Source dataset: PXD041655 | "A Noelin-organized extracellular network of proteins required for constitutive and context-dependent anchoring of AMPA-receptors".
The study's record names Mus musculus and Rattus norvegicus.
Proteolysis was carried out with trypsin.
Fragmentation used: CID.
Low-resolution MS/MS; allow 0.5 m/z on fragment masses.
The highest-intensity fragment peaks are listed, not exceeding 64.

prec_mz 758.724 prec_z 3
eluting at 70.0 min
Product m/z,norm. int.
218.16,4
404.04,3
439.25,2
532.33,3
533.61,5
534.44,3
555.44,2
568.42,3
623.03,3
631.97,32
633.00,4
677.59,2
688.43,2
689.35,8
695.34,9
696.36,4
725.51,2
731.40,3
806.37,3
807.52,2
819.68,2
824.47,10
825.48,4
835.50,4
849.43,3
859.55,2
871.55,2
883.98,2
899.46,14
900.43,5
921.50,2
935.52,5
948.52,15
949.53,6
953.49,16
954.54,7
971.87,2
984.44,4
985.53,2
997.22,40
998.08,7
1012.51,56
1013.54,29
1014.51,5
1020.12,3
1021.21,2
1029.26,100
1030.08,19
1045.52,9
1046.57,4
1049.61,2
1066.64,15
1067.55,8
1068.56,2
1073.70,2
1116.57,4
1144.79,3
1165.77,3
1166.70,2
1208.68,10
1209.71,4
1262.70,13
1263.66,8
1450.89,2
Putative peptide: (fo)-M(ox)DELRPLIPVLEEYKADAK
How sure: fairly high, 85%
Mods: formylation on the N-terminus and oxidation on M1
Elemental formula: C101H164N24O33S
Backbone bonds with an ion: 10 of 18
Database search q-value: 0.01
Observed mass: 2273.150 Da
Order not fixed by the main ion series: M1-R5, P6-L7, K15-D17, A18-K19
Fragment assignments: y2 218.16, y5 532.33, b9(2+) 555.44, y11-H2O(2+) 623.03, y11(2+) 631.97, b5 689.35, y6 695.34, y6+i 696.36, y7-H2O 806.37, y7 824.47, y7+i 825.48, b7 899.46, b7+i 900.43, y8-H2O 935.52, y8 953.49, y8+i 954.54, b8 1012.51, b8+i 1013.54, b17-H2O(2+) 1020.12, b17(2+) 1029.26, y9 1066.64, y9+i 1067.55, y10 1165.77, y10+i 1166.70, b10 1208.68, b10+i 1209.71, y11 1262.70, y11+i 1263.66, b12 1450.89